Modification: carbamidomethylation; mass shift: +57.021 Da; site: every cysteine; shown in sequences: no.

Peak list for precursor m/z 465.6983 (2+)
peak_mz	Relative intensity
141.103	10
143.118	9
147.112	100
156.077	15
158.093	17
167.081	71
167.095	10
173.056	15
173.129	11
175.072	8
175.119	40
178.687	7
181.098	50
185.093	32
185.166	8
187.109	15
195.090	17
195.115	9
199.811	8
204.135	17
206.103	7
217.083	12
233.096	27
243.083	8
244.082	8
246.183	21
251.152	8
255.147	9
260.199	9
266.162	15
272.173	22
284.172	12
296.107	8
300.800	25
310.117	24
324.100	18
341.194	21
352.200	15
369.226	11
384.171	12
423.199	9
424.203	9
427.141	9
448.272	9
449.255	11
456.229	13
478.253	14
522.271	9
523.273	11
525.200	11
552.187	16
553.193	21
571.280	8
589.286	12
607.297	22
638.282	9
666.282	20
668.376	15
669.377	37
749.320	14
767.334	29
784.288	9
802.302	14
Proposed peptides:
  YCEHGHK	almost certain
Chemical formula: C39H55N13O12S | Precursor error: +0.7 ppm | Matched intensity: 27% | Cleavages seen: 6 of 6 | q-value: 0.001 | Neutral mass: 929.382 Da | Termini: one end was not made by the enzyme
Marked peaks: 147.112 y1, 266.162 y2-H2O, 284.172 y2, 296.107 a2, 324.100 b2, 341.194 y3, 384.171 y6++, 427.141 internal-CEH, 478.253 y4, 589.286 y5-H2O, 607.297 y5, 749.320 y6-H2O, 767.334 y6, 784.288 b6

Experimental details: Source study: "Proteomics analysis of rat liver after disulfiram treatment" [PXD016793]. Sample from Rattus norvegicus. Sample details: strain: Sprague-Dawley; material: liver; treatment: disulfiram; dose: 100 mg/kg body weight; medium: standard diet; time: 12 weeks. The peptides come from proteins digested with trypsin. The measurements used Q Exactive as the mass spectrometer and HCD for fragmentation.